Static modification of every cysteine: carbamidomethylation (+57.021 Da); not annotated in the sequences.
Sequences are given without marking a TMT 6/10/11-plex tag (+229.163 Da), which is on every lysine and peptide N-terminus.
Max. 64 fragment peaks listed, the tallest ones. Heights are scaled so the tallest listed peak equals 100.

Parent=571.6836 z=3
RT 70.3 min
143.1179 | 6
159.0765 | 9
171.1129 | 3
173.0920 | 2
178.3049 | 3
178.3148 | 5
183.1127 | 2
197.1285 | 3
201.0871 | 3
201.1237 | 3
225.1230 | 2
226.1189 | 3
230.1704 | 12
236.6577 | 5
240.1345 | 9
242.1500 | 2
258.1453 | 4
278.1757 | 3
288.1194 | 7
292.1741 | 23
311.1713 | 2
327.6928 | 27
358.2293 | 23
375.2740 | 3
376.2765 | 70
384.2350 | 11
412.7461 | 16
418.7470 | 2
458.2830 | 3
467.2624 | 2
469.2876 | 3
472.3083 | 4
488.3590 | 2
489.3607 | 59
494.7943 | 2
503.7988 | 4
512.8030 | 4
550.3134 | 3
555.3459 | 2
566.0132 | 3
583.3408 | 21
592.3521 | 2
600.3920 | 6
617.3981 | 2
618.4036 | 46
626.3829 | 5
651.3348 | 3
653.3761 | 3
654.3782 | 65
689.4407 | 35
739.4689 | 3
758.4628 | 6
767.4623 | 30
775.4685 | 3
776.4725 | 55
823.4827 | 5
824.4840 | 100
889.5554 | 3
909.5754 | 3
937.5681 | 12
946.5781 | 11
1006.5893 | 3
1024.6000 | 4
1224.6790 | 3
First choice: QPQALGISAELK (almost certain, 99%)
Mods: only the fixed ones | Matched intensity: 81% | Backbone bonds with an ion: 10 of 11 | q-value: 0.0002 | Protein: Ferredoxin C 2, chloroplastic (FDC2, Q9C7Y4) | Residues: 116-127 | Precursor neutral mass: 1712.029 Da | Order taken from the database: P2-Q3
Interpreted peaks:
143.12  internal LG-CO
159.08  internal SA
171.11  internal LG
173.09  internal AE-CO
183.11  internal IS-H2O
201.09  internal AE
201.12  internal IS
226.12  internal PQ
230.17  tag ion
240.13  internal GIS-H2O
242.15  internal ALG
258.15  internal GIS
288.12  internal SAE
358.23  b1
376.28  y1
467.26  internal PQALG
489.36  y2
555.35  a3
583.34  b3
600.39  y3-H2O
618.40  y3
626.38  a4
654.38  b4
689.44  y4
739.47  a5
758.46  y5-H2O
767.46  b5
776.47  y5
824.48  b6
889.56  y6
909.58  a7
937.57  b7
946.58  y7
1006.59  b8-H2O
1024.60  b8
1224.68  b10

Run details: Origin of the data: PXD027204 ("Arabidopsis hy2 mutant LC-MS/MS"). This sample is of Arabidopsis thaliana origin. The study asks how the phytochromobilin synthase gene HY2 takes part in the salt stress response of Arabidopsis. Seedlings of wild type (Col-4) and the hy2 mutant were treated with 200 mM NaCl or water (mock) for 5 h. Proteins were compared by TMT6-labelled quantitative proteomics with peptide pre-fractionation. Experimental condition: strain: Col-4; material: seedlings; genotype: wild type; medium: half-strength Murashige and Skoog, 1% sucrose, agar; fraction: 5. Digestion enzyme: trypsin. Acquisition: HCD on Orbitrap Fusion Lumos.